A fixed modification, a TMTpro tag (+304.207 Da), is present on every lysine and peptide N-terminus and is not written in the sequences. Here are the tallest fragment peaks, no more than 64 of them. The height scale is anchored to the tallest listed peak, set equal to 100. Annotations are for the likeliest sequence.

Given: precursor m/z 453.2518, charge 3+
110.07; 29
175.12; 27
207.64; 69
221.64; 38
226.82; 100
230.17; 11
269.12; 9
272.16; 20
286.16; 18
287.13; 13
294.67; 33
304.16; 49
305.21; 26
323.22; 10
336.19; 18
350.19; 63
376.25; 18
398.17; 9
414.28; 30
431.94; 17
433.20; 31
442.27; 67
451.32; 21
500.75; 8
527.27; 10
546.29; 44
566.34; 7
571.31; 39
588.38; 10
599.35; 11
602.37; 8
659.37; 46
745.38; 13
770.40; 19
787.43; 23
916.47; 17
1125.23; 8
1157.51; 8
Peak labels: y1 = 175.12 | y2 = 304.16 | y3 = 433.20 | y4 = 546.29 | y5 = 659.37 | y6 = 787.43 | y7 = 916.47 | b1 = 442.27 | b1++ = 221.64 | b2 = 571.31 | b2++ = 286.16 | b3++ = 350.19 | y2-NH3 = 287.13 | y6-NH3 = 770.40 | a1 = 414.28 | immonium H = 110.07 | whole tag = 305.21
Peptide call: HEQLLQ(+0.98)ER (confidence 99%)
Chemical formula: C52[13C]7H97N15[15N]2O19
Monoisotopic mass: 1356.7322 Da
Error: +1.0 ppm
Cleavages seen: 7 of 7
Measured neutral mass: 1356.734 Da
Residues whose order the peaks leave open: none

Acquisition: Protein cleavage by trypsin. The measurements were made on Orbitrap Fusion Lumos.